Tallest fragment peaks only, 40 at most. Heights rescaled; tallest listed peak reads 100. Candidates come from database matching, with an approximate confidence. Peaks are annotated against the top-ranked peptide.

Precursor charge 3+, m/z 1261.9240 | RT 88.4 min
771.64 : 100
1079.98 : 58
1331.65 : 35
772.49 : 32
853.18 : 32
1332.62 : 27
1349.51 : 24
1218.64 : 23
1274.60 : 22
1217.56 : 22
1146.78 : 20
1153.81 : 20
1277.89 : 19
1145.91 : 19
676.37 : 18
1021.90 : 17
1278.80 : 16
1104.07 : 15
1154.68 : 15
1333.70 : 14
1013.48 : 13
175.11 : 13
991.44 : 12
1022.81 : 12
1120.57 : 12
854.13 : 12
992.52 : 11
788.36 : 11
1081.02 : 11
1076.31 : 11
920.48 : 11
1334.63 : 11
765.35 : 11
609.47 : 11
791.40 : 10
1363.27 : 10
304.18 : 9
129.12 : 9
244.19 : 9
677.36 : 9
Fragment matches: 676.37 -> y(5); 791.40 -> y(6) +D; 920.48 -> y(7) +E; 991.44 -> y(8) +A; 1120.57 -> y(9) +E; 1217.56 -> y(10) +P; 609.47 -> y(10)^2+; 1274.60 -> y(11) +G; 771.64 -> y(14)^2+ +PLG; 853.18 -> y(15)^2+ +Y; 1153.81 -> y(20)^2+; 1277.89 -> y(22)^2+ +TF; 788.36 -> b(7); 175.11 -> y(1) or b(2); 304.18 -> y(2) or b(3); 1331.65 -> y(12) or b(12); 677.36 -> y(5) isotope
Top candidate: SSEEQNLESLITFKEESQYPLGGPEAEDQMLER
Assignment confidence: very strong, 99%
Calculated mass: 3782.7469 Da
Mass error: +0.9 ppm
Intensity explained: 48%
Source protein: Nestin (Nes, Q6P5H2)
Protein's organism: Mus musculus
Precursor neutral mass: 3782.750 Da
Residues the ladder does not order: S1-L7, E8-I11, T12-F13, K14-Q18, P20-G22, Q29-R33

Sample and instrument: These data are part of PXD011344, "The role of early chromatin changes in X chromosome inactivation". The material is from Mus musculus. The study examines the order of chromatin and transcription changes during X chromosome loss of activity, induced by doxycycline-driven Xist expression in female mouse embryonic stem cells. To find HDAC3 interaction partners, anti-FLAG immunoprecipitations from endogenously 3xFLAG-tagged HDAC3 cells were compared with untagged parental cells by label-free mass spectrometry, in five replicates each. The sample: strain: TX1072 female embryonic stem cell line or derived clone; material: embryonic stem cell nuclear extract; extract: anti-FLAG immunoprecipitation, on-bead digest. Digestion protease: trypsin. Instrument: Orbitrap Fusion; fragmentation: HCD. Fragment m/z values are accurate only to about 0.5.